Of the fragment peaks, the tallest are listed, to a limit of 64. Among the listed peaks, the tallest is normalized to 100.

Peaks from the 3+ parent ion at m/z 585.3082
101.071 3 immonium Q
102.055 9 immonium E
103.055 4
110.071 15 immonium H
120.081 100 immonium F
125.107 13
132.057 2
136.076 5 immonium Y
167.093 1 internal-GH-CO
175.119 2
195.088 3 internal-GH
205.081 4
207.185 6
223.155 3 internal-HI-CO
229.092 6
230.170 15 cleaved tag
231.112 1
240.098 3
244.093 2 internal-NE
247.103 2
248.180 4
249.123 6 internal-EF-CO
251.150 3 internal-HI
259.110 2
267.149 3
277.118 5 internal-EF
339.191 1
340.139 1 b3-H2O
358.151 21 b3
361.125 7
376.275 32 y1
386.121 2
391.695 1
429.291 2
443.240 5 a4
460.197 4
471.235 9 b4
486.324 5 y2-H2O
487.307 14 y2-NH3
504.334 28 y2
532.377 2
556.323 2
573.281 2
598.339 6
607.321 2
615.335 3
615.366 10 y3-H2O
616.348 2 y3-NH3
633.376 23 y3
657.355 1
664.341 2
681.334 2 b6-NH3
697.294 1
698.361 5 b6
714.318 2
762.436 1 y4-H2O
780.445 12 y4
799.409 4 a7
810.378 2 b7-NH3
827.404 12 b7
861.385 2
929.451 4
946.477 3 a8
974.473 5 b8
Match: YGHILNEFFEQK[TMT6plex]
Confidence in the match: 99%
Calculated monoisotopic mass: 1752.9038 Da
Precursor error: -0.6 ppm
Matched intensity: 79%
Cleavages seen: 8 of 11
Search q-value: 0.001
Observed mass: 1752.903 Da
Stretches of unproven order: Y1-H3, L5-N6

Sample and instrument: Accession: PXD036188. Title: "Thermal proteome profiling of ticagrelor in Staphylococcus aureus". Sample organism: Staphylococcus aureus. Two-dimensional thermal proteome profiling (temperature and ticagrelor concentration) was used to find proteins whose stability or abundance changes when Staphylococcus aureus lysate or live cells are exposed to the antiplatelet drug ticagrelor. This was part of a study of drug combinations in Gram-positive bacteria, where ticagrelor synergised with cationic antibiotics. Sample details: tmt mix: ticagrelor doses and temperatures (2D thermal proteome profiling). Protease: trypsin. Spectrometer: Q Exactive.